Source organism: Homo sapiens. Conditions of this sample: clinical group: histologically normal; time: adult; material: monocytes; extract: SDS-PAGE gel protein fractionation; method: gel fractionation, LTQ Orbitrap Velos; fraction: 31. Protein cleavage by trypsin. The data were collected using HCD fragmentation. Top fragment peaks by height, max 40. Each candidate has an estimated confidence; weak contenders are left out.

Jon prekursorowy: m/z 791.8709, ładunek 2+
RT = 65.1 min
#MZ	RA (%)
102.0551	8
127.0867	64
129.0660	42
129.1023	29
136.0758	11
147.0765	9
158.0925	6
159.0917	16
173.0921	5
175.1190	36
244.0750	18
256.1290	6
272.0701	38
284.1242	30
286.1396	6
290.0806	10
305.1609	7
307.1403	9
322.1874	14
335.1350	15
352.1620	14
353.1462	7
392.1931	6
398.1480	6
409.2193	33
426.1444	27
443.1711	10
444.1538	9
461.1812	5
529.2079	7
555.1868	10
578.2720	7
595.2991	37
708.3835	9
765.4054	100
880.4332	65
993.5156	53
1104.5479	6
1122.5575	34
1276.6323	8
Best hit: EC(cam)K(carb)ELDGLWSFR (moderate); else (carb)-EC(cam)KELDGLWSFR (very low)
Protein match: Beta-glucuronidase (GUSB, P08236) | Species: Homo sapiens | Neutral mass: 1581.727 Da
Peak identities (best match): 102.06: a1, 158.09: y1-NH3, 159.09: Imm-W, 175.12: y1, 272.07: b2-H2O, 286.14: int(LDG), 290.08: b2, 305.16: y2-NH3, 322.19: y2, 392.19: y3-NH3, 409.22: y3, 443.17: b3-H2O, 444.15: b3-NH3, 461.18: b3, 578.27: y4-NH3, 595.30: y4, 708.38: y5, 765.41: y6, 880.43: y7, 993.52: y8, 1104.55: y9-H2O, 1122.56: y9, 1276.63: y10-NH3